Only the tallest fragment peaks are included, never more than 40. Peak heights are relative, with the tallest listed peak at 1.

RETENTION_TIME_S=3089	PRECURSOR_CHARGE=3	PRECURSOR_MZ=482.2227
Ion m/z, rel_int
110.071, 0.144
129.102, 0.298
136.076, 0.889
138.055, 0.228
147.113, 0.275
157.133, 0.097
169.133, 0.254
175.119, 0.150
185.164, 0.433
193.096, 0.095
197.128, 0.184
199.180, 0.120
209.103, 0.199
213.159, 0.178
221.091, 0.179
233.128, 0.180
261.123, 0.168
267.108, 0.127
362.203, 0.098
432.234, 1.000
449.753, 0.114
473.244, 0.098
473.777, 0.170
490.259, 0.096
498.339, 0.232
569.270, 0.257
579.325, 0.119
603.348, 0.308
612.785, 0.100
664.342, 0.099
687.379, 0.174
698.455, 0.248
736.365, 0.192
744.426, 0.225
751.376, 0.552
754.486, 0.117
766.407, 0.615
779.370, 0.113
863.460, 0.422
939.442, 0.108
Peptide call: YGSPTNDMFEKR
Chance of being right: 0.90
Theoretical neutral mass: 1443.6453 Da
Mass error: +0.7 ppm
Cleavages seen: 5 of 11
What each peak is:
175.12 y_1+
579.33 y_4+
939.44 y_7+
569.27 y_9++
612.79 y_10++
221.09 b_2+
193.10 a_2+
136.08 immonium Y
Likely also present: VPYLQTNK/2 at m/z 481.77, with y_1+ 147.11, b_2+ 197.13, y_3+ 362.20, y_4+ 490.26, y_5+ 603.35, y_6+ 766.41, y_7+ 863.46

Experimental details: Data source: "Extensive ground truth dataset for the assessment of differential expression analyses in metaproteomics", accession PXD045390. FASP (pure cultures, matrix 1) or S-Trap (matrices 2, 3) lysis and tryptic digestion, C18 desalting; peptides mixed at defined ratios; 1 µg on 75 cm C18 nanoLC, 140 min gradient, Orbitrap Exploris 480 DDA top15. Proteins were digested with trypsin. The instrument was Orbitrap Exploris 480, and the fragmentation method was HCD.